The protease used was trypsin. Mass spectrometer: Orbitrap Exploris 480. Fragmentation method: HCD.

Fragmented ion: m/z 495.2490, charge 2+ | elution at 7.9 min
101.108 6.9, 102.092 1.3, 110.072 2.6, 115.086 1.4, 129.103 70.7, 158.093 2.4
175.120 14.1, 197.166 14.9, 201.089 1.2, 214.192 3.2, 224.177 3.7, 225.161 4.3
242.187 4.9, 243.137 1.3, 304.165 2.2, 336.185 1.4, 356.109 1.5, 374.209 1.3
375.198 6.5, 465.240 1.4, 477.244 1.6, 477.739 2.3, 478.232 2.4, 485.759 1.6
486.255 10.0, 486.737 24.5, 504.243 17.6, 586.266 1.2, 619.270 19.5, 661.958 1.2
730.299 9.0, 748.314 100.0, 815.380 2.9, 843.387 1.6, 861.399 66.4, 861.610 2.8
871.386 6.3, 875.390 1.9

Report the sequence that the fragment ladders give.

The uncharged mass of the precursor at m/z 495.2490 (2+) is 988.483 Da.

The y ladder begins at 19.018 (water plus a proton) and is read from the C-terminus:
y1 175.120: +156.102 = R
y2 304.165: +129.045 = E
y3 375.198: +71.033 = A
y4 504.243: +129.045 = E
y5 619.270: +115.027 = D
y6 748.314: +129.044 = E
y7 861.399: +113.085 = L/I
The whole peptide (MH+) lies 128.09 above the last y ion, matching K

Take a proton (1.007) as the start and read the b series from the N-terminus:
b2 242.187: +241.180 = a gap that may be K + L/I (this step gives no order)
b4 486.255: +244.068 = a gap that may be D + E (this step gives no order)
b? 815.380: +329.125 = a gap, left open
Whole peptide (MH+, less water) minus the last b ion: 156.10 = R

Match = KIEDEAER, mass (calc.) = 988.483 Da. The masses do not tell L from I, so that choice is not read from the ladders.

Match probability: 99%
Identified fragments: 101.11 a1, 158.09 y1-NH3, 175.12 y1, 201.09 internal EA, 214.19 a2, 224.18 b2-H2O, 225.16 b2-NH3, 242.19 b2, 243.14 internal IE, 304.17 y2, 375.20 y3, 486.26 b4, 486.74 prec-NH3²⁺, 504.24 y4, 619.27 y5, 730.30 y6-H2O, 748.31 y6, 815.38 b7, 843.39 y7-H2O, 861.40 y7